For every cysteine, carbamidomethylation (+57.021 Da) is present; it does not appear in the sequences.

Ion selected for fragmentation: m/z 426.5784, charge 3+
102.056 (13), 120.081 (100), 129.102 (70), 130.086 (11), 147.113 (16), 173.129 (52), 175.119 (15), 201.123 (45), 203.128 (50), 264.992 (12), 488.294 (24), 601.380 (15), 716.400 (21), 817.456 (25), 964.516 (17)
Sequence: ISLFTDIGQKR [secure, 99%]
PTMs: none | Molecular formula: C57H96N16O17 | Theoretical neutral mass: 1276.7139 Da | Precursor error: -0.4 ppm | Share of listed intensity explained: 65% | Bond coverage: 7 of 10 | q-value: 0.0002 | From protein: protein-serine/threonine phosphatase (IGS65_005505, A0AAX1K4X2) | Residues: 3-13
Labelled peaks: {"120.081": "F immonium", "173.129": "a2", "175.119": "y1", "201.123": "b2", "488.294": "y4", "601.380": "y5", "716.400": "y6", "817.456": "y7", "964.516": "y8"}

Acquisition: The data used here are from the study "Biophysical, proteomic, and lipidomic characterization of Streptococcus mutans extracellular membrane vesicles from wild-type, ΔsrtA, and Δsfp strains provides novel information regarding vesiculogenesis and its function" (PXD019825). Sample: Streptococcus mutans serotype C. Experimental condition: material: cytoplasmic membrane; medium: Terleckyj defined medium; genotype: sfp deletion. Digestion enzyme: trypsin. The instrument used was Q Exactive HF.